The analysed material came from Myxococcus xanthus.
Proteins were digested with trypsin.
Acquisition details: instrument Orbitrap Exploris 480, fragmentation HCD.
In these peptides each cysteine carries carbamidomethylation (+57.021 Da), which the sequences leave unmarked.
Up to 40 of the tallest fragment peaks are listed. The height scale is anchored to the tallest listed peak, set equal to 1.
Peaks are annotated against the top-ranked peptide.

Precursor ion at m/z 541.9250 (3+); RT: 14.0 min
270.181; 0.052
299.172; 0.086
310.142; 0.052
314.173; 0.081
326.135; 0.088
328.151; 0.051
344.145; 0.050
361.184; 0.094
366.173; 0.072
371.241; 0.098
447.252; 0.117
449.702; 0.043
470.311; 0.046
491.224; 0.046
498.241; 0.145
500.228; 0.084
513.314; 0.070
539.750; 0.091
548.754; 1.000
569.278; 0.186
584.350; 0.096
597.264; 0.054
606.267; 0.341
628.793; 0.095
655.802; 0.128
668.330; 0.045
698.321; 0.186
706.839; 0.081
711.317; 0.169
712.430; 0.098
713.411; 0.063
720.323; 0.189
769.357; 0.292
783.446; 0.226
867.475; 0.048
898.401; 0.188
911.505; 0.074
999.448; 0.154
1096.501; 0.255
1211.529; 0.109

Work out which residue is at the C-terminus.
A (alanine).

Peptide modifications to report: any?
No, none.

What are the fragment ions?
310.14	internal PTE-H2O
314.17	b_3
326.14	internal EVD-H2O
328.15	internal PTE
344.15	internal EVD
361.18	y_3
449.70	y_8++
491.22	y_9-H2O++
498.24	y_4
500.23	y_9++
539.75	y_10-H2O++
548.75	y_10++
569.28	y_5
597.26	y_11-H2O++
606.27	y_11++
655.80	y_12++
698.32	y_6
711.32	y_13-H2O++
720.32	y_13++
769.36	y_7
898.40	y_8
999.45	y_9
1096.50	y_10
1211.53	y_11

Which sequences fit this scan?
- AIEVDPTEAEAHRDA: secure